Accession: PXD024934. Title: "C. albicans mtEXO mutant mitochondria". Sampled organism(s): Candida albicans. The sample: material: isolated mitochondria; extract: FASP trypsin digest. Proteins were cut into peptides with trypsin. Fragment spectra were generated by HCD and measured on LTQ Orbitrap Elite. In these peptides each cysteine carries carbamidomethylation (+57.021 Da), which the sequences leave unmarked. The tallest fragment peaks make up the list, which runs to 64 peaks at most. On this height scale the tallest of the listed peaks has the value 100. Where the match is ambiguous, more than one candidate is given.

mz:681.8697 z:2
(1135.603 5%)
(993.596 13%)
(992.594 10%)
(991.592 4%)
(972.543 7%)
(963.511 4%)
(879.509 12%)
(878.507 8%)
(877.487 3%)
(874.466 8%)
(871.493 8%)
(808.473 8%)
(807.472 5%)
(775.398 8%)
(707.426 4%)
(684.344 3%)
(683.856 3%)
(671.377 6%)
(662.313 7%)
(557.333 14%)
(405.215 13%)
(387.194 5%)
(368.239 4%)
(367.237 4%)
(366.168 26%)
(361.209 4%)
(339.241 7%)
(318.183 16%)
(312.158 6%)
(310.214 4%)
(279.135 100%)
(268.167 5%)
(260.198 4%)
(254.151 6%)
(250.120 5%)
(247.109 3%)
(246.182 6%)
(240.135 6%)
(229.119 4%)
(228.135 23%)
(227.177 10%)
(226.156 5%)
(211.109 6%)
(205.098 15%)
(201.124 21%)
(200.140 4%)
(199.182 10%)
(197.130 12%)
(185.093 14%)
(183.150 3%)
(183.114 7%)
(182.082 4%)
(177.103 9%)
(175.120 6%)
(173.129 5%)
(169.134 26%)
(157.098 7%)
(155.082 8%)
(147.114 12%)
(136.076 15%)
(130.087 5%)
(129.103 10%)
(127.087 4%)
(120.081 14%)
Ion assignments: 147.114: y1, 246.182: y2, 361.209: y3, 557.333: y5, 671.377: y6, 871.493: y8, 972.543: y9, 1135.603: y10, 228.135: b2, 129.103: y1-H2O, 130.087: y1-NH3, 211.109: b2-NH3, 200.140: a2, 136.076: Y immonium
Sequence: INYTSLNPVDVK
Match probability: 99%
Modified residues: none
Formula: C61H99N15O20
Theoretical neutral mass: 1361.7191 Da
Precursor error: +4.2 ppm
Bond coverage: 8 of 11
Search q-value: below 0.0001
Source protein: Yim1p (YIM1, Q5AHE9)
Protein positions: 52-63
Neutral mass: 1361.725 Da